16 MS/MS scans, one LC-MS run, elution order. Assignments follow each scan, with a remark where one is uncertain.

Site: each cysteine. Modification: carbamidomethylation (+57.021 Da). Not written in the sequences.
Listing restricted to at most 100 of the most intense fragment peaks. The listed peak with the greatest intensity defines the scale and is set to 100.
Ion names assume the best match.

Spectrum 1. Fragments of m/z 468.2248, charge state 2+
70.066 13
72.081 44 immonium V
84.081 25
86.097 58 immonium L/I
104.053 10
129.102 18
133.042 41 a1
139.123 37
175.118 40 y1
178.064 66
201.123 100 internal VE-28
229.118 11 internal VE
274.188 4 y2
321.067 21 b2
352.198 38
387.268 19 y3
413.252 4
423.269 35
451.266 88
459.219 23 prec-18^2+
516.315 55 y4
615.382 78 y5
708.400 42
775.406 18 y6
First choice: CCVEIVR
Confidence: 99%
Molecular formula: C37H66N12O12S2; Backbone bonds with an ion: 6 of 6; Stretches of unproven order: none

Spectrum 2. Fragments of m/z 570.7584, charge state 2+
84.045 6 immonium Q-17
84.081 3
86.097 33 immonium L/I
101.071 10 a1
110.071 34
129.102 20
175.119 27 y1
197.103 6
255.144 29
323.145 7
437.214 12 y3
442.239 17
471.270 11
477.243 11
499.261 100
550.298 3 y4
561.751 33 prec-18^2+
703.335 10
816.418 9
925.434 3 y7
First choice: QSSCQLFDR
Confidence: 99%
Molecular formula: C46H73N15O17S; Backbone bonds with an ion: 4 of 8; Stretches of unproven order: Q1-S2, S3-Q5, F7-D8

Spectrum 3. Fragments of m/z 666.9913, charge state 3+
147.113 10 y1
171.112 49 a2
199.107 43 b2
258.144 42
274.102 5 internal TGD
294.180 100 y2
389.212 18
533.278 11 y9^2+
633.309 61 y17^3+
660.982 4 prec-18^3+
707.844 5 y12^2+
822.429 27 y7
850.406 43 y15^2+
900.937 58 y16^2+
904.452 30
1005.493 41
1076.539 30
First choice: TPTGDLSFDDKGDLKDFK
Confidence: 90%
Molecular formula: C88H135N21O32; Backbone bonds with an ion: 8 of 17; Stretches of unproven order: G4-L6, S7-D9, D10-K11, G12-D16
Likely co-fragmented peptide: SGLATSEWIGNAK, 2+, precursor 667.34. Ions: b3 258.14, y4 389.21, y8 904.45, y9 1005.49, y10 1076.54

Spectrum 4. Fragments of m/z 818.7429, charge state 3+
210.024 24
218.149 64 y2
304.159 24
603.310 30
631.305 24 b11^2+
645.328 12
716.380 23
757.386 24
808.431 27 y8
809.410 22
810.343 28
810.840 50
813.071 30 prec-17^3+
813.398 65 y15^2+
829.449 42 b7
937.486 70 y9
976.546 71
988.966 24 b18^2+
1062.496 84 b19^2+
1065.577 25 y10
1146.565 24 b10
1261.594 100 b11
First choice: RVFHAAFSTEDQKEGMAAFIAK
Confidence: 90%
Molecular formula: C110H168N30O32S; Backbone bonds with an ion: 9 of 21; Stretches of unproven order: R1-F7, S8-E10, G15-A18, A21-K22

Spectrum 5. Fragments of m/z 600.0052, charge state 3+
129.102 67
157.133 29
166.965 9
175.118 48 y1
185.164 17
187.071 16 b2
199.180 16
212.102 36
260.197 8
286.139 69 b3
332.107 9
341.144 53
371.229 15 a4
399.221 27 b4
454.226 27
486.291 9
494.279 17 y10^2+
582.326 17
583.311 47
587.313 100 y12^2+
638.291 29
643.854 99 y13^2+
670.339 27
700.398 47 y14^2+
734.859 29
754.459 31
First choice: ADVLILGETGAGKEVVAR
Confidence: 90%
Molecular formula: C78H136N22O26; Backbone bonds with an ion: 7 of 17; Stretches of unproven order: A1-D2, G7-E8, T9-A17

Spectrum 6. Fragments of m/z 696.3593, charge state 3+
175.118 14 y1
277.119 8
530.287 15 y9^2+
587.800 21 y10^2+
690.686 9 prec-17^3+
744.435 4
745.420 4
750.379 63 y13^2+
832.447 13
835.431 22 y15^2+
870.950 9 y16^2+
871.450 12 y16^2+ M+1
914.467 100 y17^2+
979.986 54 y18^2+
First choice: KMSAGIPLDDSDRAGWLVR
Confidence: 90%
Molecular formula: C90H147N27O28S; Backbone bonds with an ion: 8 of 18; Stretches of unproven order: G5-I6, P7-D9, S11-V18

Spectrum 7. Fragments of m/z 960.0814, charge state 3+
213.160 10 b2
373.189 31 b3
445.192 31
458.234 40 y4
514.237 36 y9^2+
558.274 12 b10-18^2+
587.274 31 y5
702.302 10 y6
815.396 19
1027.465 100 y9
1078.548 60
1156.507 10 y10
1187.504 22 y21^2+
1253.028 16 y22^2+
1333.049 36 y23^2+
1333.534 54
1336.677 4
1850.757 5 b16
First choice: LVCMSAFRAPDDDQDEPDLDEPADR selected as M+1
Confidence: 90%
Molecular formula: C118H181N33O47S2; Backbone bonds with an ion: 8 of 24; Stretches of unproven order: L1-V2, S5-D15, P17-L19, P22-R25

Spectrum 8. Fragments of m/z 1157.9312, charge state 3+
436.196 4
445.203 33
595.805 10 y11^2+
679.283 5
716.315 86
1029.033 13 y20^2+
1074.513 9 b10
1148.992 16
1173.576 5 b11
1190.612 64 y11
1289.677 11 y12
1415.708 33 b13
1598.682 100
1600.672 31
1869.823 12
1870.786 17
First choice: AQISDKTCAVVIEPIQGESGVVPADKAYLEGAR
Confidence: 60%

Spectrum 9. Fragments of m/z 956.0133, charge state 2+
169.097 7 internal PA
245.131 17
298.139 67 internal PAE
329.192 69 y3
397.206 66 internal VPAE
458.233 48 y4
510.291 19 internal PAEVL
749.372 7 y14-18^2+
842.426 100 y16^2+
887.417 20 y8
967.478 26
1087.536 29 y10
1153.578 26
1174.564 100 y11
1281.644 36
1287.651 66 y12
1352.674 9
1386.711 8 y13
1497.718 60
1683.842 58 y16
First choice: KVPAEVLSSLNSIDEPGR
Confidence: 90%
Molecular formula: C82H139N23O29; Backbone bonds with an ion: 8 of 17; Stretches of unproven order: K1-V2, P3-E5, S9-L10, N11-D14, P16-R18

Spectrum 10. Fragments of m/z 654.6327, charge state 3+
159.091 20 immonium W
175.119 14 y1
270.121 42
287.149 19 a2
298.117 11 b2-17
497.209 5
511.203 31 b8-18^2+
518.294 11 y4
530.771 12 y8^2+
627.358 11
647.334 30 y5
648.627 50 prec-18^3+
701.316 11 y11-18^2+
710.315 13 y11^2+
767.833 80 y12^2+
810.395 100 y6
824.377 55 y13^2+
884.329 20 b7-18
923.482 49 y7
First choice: QWLDEDDHLYEETLR
Confidence: 99%
Molecular formula: C86H124N22O31; Backbone bonds with an ion: 9 of 14; Stretches of unproven order: Q1-W2, E5-D7, E12-L14

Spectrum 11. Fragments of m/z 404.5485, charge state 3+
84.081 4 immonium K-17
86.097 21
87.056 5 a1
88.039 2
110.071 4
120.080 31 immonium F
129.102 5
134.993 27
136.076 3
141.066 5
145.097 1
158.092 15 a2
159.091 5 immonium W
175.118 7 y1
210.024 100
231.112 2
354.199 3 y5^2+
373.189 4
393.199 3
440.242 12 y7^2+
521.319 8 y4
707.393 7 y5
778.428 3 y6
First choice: NAFTAWFAKR
Confidence: 99%
Molecular formula: C58H82N16O13; Backbone bonds with an ion: 5 of 9; Stretches of unproven order: N1-F3, F7-K9

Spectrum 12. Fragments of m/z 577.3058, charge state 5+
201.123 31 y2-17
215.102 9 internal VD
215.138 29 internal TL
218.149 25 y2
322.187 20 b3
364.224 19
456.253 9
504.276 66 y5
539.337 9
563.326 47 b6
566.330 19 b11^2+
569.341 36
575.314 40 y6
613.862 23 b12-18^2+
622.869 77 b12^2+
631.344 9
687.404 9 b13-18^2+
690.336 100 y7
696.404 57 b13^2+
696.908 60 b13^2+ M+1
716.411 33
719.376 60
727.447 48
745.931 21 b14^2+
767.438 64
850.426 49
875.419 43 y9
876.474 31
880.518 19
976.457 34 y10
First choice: ALHAAVKPIETLFVVDAMTGQDAANTAK
Confidence: 90%
Molecular formula: C127H208N34O40S; Backbone bonds with an ion: 12 of 27; Stretches of unproven order: A1-H3, A4-V6, K7-T11, V15-M18, G20-Q21, A24-T26, A27-K28

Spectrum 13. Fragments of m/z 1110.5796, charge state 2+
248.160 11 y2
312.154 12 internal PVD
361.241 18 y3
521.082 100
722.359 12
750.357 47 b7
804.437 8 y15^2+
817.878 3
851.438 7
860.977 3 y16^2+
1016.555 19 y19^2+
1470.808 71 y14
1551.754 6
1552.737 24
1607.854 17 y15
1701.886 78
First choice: GMPVDIHPEEGVSGVELILTK
Confidence: 90%
Molecular formula: C98H162N24O32S; Backbone bonds with an ion: 6 of 20; Stretches of unproven order: G1-M2, P3-D5, P8-I18, T20-K21

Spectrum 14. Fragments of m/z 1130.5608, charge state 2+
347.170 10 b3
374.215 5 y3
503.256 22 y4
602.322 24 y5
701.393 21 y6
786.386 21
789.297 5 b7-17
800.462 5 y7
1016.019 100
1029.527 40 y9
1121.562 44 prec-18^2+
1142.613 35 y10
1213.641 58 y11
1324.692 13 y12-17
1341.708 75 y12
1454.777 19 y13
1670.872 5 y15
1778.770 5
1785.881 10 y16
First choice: QAFQDDTIQALNDVVVEQAR
Confidence: 99%
Molecular formula: C96H154N28O35; Backbone bonds with an ion: 13 of 19; Stretches of unproven order: Q1-F3, D6-T7, N12-D13, Q18-R20

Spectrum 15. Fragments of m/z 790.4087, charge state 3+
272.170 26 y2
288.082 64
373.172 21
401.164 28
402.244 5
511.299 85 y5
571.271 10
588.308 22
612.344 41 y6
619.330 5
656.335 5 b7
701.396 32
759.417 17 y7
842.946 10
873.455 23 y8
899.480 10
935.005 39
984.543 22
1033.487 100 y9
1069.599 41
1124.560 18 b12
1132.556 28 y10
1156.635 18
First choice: TAGGQLQSPVANLVCNFTPAAPR
Confidence: 90%
Molecular formula: C102H165N31O32S; Backbone bonds with an ion: 9 of 22; Stretches of unproven order: T1-Q7, S8-N12, P19-A21, P22-R23

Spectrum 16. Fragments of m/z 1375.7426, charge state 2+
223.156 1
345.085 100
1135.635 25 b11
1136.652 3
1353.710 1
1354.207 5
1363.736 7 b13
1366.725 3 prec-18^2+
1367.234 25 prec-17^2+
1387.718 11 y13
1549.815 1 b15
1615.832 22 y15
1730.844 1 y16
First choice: AGRPLLIVAEDVEGEALATLVVNNMR
Confidence: 60%

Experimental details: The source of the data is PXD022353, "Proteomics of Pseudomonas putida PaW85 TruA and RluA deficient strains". The sample under study is from Pseudomonas putida KT2440. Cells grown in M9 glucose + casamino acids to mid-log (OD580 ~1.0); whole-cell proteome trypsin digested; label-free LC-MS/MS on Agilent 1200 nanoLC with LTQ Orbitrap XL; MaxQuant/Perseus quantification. Conditions of this sample: strain: PaW85 (KT2440 isogenic); material: whole cells; genotype: rluA deletion; medium: M9 glucose + casamino acids; time: mid-log phase. Cleaved with trypsin. The instrument in this experiment was LTQ Orbitrap XL.